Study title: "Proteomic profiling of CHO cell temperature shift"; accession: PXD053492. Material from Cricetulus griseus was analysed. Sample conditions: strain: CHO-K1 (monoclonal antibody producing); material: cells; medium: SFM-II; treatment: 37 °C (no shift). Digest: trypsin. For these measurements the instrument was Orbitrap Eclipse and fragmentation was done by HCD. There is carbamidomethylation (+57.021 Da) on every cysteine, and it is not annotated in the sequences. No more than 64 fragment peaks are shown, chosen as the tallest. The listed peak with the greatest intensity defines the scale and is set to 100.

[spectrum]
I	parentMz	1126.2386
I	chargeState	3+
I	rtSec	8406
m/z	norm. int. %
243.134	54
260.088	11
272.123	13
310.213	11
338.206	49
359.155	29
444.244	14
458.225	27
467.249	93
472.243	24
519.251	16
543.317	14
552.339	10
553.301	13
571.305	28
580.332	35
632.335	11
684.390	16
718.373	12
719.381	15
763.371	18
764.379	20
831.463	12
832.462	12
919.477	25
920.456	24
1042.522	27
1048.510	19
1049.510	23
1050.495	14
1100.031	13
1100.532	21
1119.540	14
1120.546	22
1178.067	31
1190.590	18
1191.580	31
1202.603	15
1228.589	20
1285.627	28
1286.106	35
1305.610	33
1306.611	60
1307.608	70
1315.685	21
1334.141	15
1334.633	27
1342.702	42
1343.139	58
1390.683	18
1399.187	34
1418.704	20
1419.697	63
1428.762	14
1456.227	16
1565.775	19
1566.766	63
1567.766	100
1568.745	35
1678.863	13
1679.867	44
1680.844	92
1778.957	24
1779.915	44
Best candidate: [Gln->pyro-Glu]-QILEILNNTGVDYETFDILEDEEVRQGLK
Confidence: 0.90
Mods: cyclisation to pyroglutamate on the N-terminus
Elemental formula: C149H234N36O53
Calculated monoisotopic mass: 3375.6722 Da
Error: +6.4 ppm
Backbone bonds with an ion: 11 of 28
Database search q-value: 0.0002
Organism: Cricetulus griseus
Measured neutral mass: 3375.694 Da
Ions assigned: 272.12 internal-GVD, 310.21 a3+, 338.21 b3+, 467.25 b4+, 552.34 a5+, 580.33 b5+, 1042.52 y17++, 1100.03 y18++, 1100.53 y18++ isotope, 1120.55 p-NH3+++, 1178.07 y20++, 1202.60 y10+, 1228.59 y21++, 1285.63 y22++, 1315.69 y11+, 1334.14 y23-NH3++, 1334.63 y23-NH3++ isotope, 1390.68 y24-NH3++, 1399.19 y24++, 1428.76 y12+, 1567.77 b14-H2O+, 1568.75 b14-NH3+
Another precursor seems to contribute: ISDGVVLFIDAAEGVMLNTER (2+, m/z 1125.08): 472.24 b5+, 519.25 y4+, 571.31 b6+, 632.34 y5+, 684.39 b7+, 763.37 y6+, 831.46 b8+, 1048.51 y9+, 1119.54 y10+, 1190.59 y11+, 1305.61 y12+